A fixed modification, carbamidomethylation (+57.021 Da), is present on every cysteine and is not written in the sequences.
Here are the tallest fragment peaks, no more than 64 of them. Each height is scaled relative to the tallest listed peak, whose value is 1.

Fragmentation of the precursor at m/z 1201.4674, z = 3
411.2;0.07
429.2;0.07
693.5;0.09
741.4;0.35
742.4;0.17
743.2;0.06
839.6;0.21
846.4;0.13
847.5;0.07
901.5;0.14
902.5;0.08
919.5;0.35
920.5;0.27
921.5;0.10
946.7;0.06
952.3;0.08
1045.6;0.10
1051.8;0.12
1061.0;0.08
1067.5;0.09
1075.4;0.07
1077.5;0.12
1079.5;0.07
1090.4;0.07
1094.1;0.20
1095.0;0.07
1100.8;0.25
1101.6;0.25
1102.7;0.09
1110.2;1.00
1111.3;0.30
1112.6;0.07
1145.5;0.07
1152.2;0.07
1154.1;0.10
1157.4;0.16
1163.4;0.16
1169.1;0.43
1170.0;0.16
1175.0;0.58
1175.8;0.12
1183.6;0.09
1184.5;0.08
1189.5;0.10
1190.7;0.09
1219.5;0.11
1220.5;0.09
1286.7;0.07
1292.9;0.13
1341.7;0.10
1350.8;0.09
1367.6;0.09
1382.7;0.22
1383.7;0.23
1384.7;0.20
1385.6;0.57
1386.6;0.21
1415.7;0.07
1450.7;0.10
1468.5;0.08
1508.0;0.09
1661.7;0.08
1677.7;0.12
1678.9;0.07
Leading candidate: unidentified
Precursor neutral mass: 3601.380 Da

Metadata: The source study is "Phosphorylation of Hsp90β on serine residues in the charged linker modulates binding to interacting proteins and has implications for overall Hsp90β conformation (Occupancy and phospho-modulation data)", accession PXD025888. Sample from Homo sapiens. Measured on Orbitrap Fusion. MS2 resolution: low (0.5 m/z tolerance).